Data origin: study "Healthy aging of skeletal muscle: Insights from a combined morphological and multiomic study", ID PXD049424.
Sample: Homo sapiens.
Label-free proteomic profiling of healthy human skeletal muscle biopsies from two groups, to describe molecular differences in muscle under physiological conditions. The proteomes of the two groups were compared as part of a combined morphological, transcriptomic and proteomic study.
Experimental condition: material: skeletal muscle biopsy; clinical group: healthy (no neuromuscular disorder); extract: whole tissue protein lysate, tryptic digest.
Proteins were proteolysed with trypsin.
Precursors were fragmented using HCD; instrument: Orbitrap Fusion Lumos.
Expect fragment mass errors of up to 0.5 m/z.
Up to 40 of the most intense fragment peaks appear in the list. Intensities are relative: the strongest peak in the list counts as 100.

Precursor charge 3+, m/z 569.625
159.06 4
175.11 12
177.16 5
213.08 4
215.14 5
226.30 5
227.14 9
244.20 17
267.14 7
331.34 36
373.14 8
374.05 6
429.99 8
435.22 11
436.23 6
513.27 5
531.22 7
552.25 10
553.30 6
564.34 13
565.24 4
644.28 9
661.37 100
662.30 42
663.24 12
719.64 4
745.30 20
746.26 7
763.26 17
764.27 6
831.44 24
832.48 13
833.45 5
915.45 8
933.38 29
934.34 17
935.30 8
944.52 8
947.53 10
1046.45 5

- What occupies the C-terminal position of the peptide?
  Arginine [R].

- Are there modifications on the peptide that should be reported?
  Nope.

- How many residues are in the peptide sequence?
  14 residues long.

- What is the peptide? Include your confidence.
  HEYTMTLGLPEFIR
Estimated confidence: 0.99

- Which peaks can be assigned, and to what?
  661.37 y5 | 331.34 y5++ | 933.38 b8 | 831.44 y7 | 745.30 b6-H2O | 763.26 b6 | 934.34 b8 isotope | 564.34 y4 | 832.48 y7 isotope | 175.11 y1 | 435.22 y3 | 644.28 y5-NH3 or b5-H2O | 944.52 y8 | 915.45 b8-H2O | 746.26 b6-H2O isotope | 267.14 b2 | 531.22 b4 | 764.27 b6 isotope | 1046.45 b9 | 513.27 b4-H2O | 565.24 y4 isotope